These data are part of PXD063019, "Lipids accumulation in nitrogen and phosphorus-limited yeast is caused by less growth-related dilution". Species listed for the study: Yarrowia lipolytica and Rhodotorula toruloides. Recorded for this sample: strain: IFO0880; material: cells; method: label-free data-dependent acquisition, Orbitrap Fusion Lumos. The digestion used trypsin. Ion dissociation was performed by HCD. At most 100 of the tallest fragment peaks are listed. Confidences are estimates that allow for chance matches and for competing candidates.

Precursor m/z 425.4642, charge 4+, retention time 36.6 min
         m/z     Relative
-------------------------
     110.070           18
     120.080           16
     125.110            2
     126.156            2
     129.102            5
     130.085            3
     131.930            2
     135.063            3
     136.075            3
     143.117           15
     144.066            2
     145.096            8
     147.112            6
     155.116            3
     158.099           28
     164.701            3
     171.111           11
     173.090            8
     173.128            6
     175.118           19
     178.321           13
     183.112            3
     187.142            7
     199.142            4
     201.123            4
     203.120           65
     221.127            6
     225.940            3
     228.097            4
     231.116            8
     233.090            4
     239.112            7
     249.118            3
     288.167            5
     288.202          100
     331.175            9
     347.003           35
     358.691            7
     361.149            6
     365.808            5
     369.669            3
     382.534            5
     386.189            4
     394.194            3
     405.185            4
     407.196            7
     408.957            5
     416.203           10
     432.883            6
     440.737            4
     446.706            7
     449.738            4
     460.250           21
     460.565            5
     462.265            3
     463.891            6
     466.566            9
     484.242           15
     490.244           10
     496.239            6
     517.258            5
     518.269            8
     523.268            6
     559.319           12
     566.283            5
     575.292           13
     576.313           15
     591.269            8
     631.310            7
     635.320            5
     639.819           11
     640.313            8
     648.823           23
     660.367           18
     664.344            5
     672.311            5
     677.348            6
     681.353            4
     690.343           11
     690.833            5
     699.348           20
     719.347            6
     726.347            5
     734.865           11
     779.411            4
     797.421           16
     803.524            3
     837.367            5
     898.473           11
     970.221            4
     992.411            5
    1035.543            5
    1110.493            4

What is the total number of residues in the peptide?
15 amino acid residues.

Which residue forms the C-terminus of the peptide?
R = arginine.

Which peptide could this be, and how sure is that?
MVATFNHTHTVGDIR
Match probability: 99%
Competing matches: -

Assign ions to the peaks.
110.070: imm(H)
120.080: imm(F)
143.117: int VA-CO
145.096: int AT-CO
171.111: int VA
173.090: int AT
173.128: int TV-CO
175.118: y1
183.112: int TV-H2O
201.123: int TV
203.120: a2
231.116: b2
239.112: int HT
288.202: y2
440.737: y8-H2O²⁺
449.738: y8²⁺
460.250: y4
466.566: y12³⁺
490.244: y13³⁺
518.269: y9²⁺
523.268: y14³⁺
559.319: y5
566.283: y10-H2O²⁺
575.292: y10²⁺
639.819: y11-H2O²⁺
640.313: y11-NH3²⁺
660.367: y6
690.343: y12-H2O²⁺
690.833: y12-NH3²⁺
699.348: y12²⁺
726.347: y13-NH3²⁺
734.865: y13²⁺
779.411: y7-H2O
797.421: y7
898.473: y8
1035.543: y9